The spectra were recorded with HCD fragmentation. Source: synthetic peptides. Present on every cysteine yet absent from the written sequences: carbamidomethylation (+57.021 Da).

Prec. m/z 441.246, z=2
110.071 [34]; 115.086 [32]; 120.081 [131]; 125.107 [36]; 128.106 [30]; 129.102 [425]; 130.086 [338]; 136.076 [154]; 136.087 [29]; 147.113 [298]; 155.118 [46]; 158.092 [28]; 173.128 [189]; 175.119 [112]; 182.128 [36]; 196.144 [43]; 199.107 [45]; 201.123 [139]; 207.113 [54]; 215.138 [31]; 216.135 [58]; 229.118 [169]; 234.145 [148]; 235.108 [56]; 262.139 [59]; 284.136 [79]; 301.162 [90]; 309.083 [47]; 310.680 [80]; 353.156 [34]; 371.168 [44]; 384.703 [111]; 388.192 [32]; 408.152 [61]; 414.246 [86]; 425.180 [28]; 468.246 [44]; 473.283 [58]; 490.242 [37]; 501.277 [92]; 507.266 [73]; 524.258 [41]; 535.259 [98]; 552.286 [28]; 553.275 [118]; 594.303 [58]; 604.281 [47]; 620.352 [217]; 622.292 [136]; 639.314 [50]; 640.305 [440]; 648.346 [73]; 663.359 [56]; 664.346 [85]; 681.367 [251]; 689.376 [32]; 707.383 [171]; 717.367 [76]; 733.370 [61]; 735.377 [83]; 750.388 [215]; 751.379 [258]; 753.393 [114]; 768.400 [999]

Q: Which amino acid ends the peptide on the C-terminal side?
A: K, that is, lysine.

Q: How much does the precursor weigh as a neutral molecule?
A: (m/z − 1.00728) × 2 = 880.477 Da.

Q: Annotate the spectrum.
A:
  147.11 y(1) +K
  234.15 y(2) +S
  468.25 y(4) +SF
  681.37 y(6) +GR
  768.40 y(7) +S
  384.70 y(7)++
  201.12 b(2) +LS
  414.25 b(4) +GR
  501.28 b(5) +S
  648.35 b(6) +F
  735.38 b(7) +S
  129.10 y(1)-H2O
  130.09 y(1)-NH3
  216.14 y(2)-H2O
  663.36 y(6)-H2O
  664.35 y(6)-NH3
  750.39 y(7)-H2O
  751.38 y(7)-NH3
  717.37 b(7)-H2O
  173.13 a(2)
  473.28 a(5)
  620.35 a(6)
  707.38 a(7)
  207.11 SF-CO internal
  235.11 SF internal
  301.16 SGR internal
  388.19 SGRS internal
  120.08 imm F

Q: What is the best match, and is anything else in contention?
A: LSGRSFSK, probability 0.99

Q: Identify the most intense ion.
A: Peak m/z 768.400 -> y(7): the last 7 residues (SGRSFSK), charge 1+.

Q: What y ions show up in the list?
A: y1, y2, y4, y6 and y7.

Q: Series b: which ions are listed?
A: b2, b4, b5, b6 and b7.